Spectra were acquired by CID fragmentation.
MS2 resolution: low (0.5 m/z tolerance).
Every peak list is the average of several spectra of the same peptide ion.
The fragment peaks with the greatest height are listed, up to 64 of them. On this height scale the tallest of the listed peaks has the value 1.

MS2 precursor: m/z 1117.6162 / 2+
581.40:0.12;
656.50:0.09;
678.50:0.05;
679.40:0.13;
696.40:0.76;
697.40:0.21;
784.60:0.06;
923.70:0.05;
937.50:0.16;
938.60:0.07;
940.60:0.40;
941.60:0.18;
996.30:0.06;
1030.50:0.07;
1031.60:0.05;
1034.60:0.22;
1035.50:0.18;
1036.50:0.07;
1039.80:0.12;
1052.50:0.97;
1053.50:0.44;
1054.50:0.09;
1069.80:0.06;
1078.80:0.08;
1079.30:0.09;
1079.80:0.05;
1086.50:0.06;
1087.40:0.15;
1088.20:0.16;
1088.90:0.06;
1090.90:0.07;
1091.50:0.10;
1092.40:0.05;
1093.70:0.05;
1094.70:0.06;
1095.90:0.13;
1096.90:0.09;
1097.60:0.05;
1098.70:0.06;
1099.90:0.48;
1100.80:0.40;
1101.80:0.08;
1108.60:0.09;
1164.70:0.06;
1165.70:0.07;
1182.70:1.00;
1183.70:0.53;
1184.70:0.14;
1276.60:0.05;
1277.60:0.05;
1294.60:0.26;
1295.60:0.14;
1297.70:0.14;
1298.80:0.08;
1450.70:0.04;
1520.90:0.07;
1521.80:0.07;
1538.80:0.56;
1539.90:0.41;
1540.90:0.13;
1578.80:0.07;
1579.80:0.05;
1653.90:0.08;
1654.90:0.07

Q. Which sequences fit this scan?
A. {"RSHAEDLKDLEGVKPAVLTR": "very strong"}

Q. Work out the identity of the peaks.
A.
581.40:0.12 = b5+;
656.50:0.09 = y6+;
678.50:0.05 = ?;
679.40:0.13 = b6-NH3+;
696.40:0.76 = b6+;
697.40:0.21 = b6+ isotope;
784.60:0.06 = y7+;
923.70:0.05 = ?;
937.50:0.16 = b8+;
938.60:0.07 = b8+ isotope;
940.60:0.40 = y9+;
941.60:0.18 = y9+ isotope;
996.30:0.06 = ?;
1030.50:0.07 = ?;
1031.60:0.05 = ?;
1034.60:0.22 = b9-H2O+;
1035.50:0.18 = ?;
1036.50:0.07 = ?;
1039.80:0.12 = y19++;
1052.50:0.97 = b9+;
1053.50:0.44 = b9+ isotope;
1054.50:0.09 = ?;
1069.80:0.06 = ?;
1078.80:0.08 = ?;
1079.30:0.09 = ?;
1079.80:0.05 = ?;
1086.50:0.06 = ?;
1087.40:0.15 = ?;
1088.20:0.16 = ?;
1088.90:0.06 = ?;
1090.90:0.07 = ?;
1091.50:0.10 = ?;
1092.40:0.05 = ?;
1093.70:0.05 = ?;
1094.70:0.06 = ?;
1095.90:0.13 = ?;
1096.90:0.09 = ?;
1097.60:0.05 = ?;
1098.70:0.06 = ?;
1099.90:0.48 = ?;
1100.80:0.40 = ?;
1101.80:0.08 = ?;
1108.60:0.09 = precursor-H2O++;
1164.70:0.06 = y11-H2O+;
1165.70:0.07 = ?;
1182.70:1.00 = y11+;
1183.70:0.53 = y11+ isotope;
1184.70:0.14 = ?;
1276.60:0.05 = b11-H2O+;
1277.60:0.05 = b11-NH3+;
1294.60:0.26 = b11+;
1295.60:0.14 = b11+ isotope;
1297.70:0.14 = y12+;
1298.80:0.08 = y12+ isotope;
1450.70:0.04 = b13+;
1520.90:0.07 = y14-H2O+;
1521.80:0.07 = ?;
1538.80:0.56 = y14+;
1539.90:0.41 = y14+ isotope;
1540.90:0.13 = ?;
1578.80:0.07 = b14+;
1579.80:0.05 = b14+ isotope;
1653.90:0.08 = y15+;
1654.90:0.07 = y15+ isotope

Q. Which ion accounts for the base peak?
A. What appears at m/z 1182.70 is y11+, namely the last 11 residues (LEGVKPAVLTR), charge 1+.

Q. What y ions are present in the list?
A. y6, y7, y9, y11, y12, y14, y15 and y19.

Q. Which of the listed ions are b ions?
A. b5, b6, b8, b9, b11, b13 and b14.